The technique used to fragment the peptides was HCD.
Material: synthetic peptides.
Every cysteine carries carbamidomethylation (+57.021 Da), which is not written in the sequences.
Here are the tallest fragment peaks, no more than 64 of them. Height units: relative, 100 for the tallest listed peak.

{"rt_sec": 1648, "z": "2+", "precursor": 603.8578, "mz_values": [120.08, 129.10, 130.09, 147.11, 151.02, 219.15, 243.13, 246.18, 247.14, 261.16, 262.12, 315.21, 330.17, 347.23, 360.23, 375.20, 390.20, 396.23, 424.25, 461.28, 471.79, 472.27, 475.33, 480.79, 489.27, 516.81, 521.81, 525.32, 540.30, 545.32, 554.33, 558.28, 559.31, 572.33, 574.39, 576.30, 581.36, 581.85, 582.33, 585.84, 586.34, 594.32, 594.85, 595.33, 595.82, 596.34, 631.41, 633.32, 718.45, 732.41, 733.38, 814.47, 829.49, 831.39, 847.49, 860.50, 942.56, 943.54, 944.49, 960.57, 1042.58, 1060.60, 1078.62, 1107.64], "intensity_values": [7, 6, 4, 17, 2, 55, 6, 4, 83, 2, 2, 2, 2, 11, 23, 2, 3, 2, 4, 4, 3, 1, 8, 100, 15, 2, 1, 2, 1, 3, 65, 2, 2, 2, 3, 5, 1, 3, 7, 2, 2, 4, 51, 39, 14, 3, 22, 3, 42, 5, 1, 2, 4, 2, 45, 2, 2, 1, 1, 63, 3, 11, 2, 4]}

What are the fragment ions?
ion	m/z
y1 +K	147.11
y2 +V	246.18
y3 +T	347.23
y4 +K	475.33
y5 +V	574.39
y6 +G	631.41
y7 +S	718.45
y8 +E	847.49
y8++	424.25
y9 +L	960.57
y9++	480.79
y10 +F	1107.64
y10++	554.33
b2 +VF	247.14
b3 +L	360.23
b4 +E	489.27
b5 +S	576.30
b6 +G	633.32
b8 +VK	860.50
b10 +TV	1060.60
y1-H2O	129.10
y1-NH3	130.09
y8-H2O	829.49
y9-H2O	942.56
y10-H2O++	545.32
b10-H2O	1042.58
a2	219.15
a4	461.28
precursor-H2O++	594.85
int(LE)	243.13
int(FL)	261.16
int(LES)	330.17
immonium F	120.08

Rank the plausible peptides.
VFLESGVKTVK
Assignment confidence: 99%
Alternatives: nothing close

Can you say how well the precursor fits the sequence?
Theoretical m/z 603.8583; mass error -0.8 ppm.

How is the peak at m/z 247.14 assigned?
m/z 247.14, ion b2, the first 2 residues (VF), charge 1+.